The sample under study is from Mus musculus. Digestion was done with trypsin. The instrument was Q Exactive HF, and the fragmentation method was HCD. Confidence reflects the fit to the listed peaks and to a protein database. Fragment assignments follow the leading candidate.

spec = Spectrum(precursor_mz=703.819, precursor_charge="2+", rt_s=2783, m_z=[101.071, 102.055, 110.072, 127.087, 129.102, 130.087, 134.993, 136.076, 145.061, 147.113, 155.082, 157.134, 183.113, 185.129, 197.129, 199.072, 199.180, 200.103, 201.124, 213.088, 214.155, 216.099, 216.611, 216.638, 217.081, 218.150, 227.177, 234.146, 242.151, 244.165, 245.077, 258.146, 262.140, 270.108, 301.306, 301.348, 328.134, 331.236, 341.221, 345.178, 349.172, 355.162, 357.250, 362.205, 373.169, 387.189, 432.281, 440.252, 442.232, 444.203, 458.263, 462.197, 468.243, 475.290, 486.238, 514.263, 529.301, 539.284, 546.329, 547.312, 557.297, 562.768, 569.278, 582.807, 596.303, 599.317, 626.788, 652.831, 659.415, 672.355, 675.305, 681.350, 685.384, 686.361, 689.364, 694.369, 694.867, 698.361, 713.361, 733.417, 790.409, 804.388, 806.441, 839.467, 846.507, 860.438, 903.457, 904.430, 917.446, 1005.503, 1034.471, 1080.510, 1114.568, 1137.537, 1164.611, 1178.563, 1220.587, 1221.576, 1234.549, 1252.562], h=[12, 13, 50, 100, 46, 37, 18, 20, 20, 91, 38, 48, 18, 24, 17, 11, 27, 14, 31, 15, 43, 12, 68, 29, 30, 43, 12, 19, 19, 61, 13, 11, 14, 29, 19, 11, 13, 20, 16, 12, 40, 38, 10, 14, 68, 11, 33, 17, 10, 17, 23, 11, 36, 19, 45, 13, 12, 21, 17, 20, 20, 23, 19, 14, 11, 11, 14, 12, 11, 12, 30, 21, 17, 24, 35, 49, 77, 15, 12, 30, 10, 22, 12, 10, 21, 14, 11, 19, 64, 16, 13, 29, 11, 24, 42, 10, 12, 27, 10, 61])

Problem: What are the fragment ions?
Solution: 147.113 [y1 +K] | 262.140 [y2 +D] | 349.172 [y3 +S] | 486.238 [y4 +H] | 599.317 [y5 +L] | 713.361 [y6 +N] | 860.438 [y7 +F] | 917.446 [y8 +G] | 1080.510 [y9 +Y] | 1137.537 [y10 +G] | 569.278 [y10++] | 1252.562 [y11 +N[Deamidated]] | 626.788 [y11++] | 675.305 [y12++ +P] | 155.082 [b2 +GP] | 270.108 [b3 +N[Deamidated]] | 129.102 [y1-H2O] | 130.087 [y1-NH3] | 1234.549 [y11-H2O] | 127.087 [a2] | 110.072 [H immonium] | 136.076 [Y immonium]

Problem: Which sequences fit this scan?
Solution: GPN[Deamidated]GYGFNLHSDK
Assignment confidence: very strong, 99%

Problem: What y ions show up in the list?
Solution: y1, y2, y3, y4, y5, y6, y7, y8, y9, y10, y11 and y12.

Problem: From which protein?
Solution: Na(+)/H(+) exchange regulatory cofactor NHE-RF1 (Nherf1, P70441), residues 155 to 167.

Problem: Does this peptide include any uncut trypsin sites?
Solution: No, none.

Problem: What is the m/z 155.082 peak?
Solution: The ion observed at m/z 155.082 is b2. It represents the first 2 residues (GP), charge 1+.